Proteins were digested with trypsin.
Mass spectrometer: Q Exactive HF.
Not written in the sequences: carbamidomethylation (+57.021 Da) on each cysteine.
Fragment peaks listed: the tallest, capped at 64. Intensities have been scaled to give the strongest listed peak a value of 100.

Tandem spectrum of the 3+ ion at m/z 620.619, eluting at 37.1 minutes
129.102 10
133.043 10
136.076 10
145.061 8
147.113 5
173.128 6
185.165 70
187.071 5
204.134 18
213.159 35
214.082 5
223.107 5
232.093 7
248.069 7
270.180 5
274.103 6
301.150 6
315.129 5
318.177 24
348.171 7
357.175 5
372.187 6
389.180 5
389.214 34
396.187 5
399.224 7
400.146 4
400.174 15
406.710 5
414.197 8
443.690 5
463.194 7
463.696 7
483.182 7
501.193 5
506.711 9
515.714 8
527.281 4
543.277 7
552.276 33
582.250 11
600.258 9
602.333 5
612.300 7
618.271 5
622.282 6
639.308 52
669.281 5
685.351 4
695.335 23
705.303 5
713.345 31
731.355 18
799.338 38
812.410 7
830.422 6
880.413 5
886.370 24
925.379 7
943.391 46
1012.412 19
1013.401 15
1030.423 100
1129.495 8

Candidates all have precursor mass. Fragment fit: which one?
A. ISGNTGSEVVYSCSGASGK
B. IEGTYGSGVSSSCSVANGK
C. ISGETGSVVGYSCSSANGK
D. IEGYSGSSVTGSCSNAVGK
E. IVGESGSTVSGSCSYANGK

Candidate E.

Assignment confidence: 99%
Fragment matches: y1-H2O at 129.102 | C(cam) immonium at 133.043 | Y immonium at 136.076 | SG internal at 145.061 | y1 at 147.113 | a2 at 185.165 | GE internal at 187.071 | y2 at 204.134 | b2 at 213.159 | SGS-H2O internal at 214.082 | SGS internal at 232.093 | SC internal at 248.069 | b3 at 270.180 | GES internal at 274.103 | y3-NH3 at 301.150 | y3 at 318.177 | y4-NH3 at 372.187 | y4 at 389.214 | b4 at 399.224 | y7²⁺ at 400.174 | y8²⁺ at 443.690 | y9-H2O²⁺ at 463.194 | y9-H2O²⁺ isotope at 463.696 | y10-H2O²⁺ at 506.711 | y10²⁺ at 515.714 | b6 at 543.277 | y5 at 552.276 | b7-H2O at 612.300 | y6-NH3 at 622.282 | y6 at 639.308 | b8-H2O at 713.345 | b8 at 731.355 | y7 at 799.338 | b9-H2O at 812.410 | b9 at 830.422 | y8 at 886.370 | y9-H2O at 925.379 | y9 at 943.391 | y10-H2O at 1012.412 | y10-NH3 at 1013.401 | y10 at 1030.423 | y11 at 1129.495